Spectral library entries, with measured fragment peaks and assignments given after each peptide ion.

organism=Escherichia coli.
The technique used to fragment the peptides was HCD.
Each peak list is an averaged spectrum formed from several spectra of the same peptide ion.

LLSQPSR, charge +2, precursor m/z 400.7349
56.05 3
60.04 6 imm(S)
63.81 1
70.03 1
70.07 14 imm(P)
72.08 22
74.06 6
84.04 6 imm(Q-NH3)
84.08 13
86.10 100 imm(L/I)
87.06 4
88.04 1
101.07 4 imm(Q)
102.06 3
105.07 3
110.07 13
112.09 3 imm(R-NH3)
115.09 2
116.07 1
120.08 2
129.10 11
130.09 3
136.08 5
143.12 1
147.11 4
155.08 1
157.10 2 int(PS-CO)
158.09 2 y1-NH3
173.09 2
173.13 2 int(LS-CO)
175.12 15 y1
181.06 1
183.11 1 int(LS-H2O)
185.09 1 int(PS)
199.18 33 a2
201.12 2 int(LS)
216.10 4 int(SQ)
227.18 8 b2
262.15 1 y2
303.18 1
320.13 1
342.18 7 y3-NH3
359.20 14 y3
487.26 2 y4
574.29 28 y5
687.38 4 y6
Conf.: very strong

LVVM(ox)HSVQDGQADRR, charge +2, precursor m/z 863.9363
110.07 21 imm(H)
112.09 3 imm(R-NH3)
120.08 3
129.10 9
130.09 3
147.11 7
155.12 3
157.11 3 y1-H2O
166.11 15
171.15 3
173.13 4
175.12 20 y1
185.16 40 a2
199.14 3
201.12 6
203.12 4
204.13 8
213.16 37 b2
225.10 4
268.15 3
269.11 7
275.17 10
296.15 4
312.23 9 b3
331.22 15 y2
351.69 16
368.18 5
417.54 4
423.54 16
423.87 8
424.20 3
467.22 6
467.55 4
498.30 7
500.24 8
500.58 4
522.76 5 y9 2+
533.27 4
561.30 3
561.80 12
566.28 27 y10 2+
567.26 6
570.31 100
570.95 3
571.39 39
625.80 6 y11-H2O 2+
626.30 7 y11-NH3 2+
634.81 32 y11 2+
642.31 9
684.35 4 y6-H2O
685.34 3 y6-NH3
691.82 4
698.29 3
700.33 31
702.36 9 y6
731.37 3
740.86 4
741.35 6
749.86 41
797.36 4
799.39 7
800.38 3
938.39 3
1114.52 3 y10-NH3
Conf.: very strong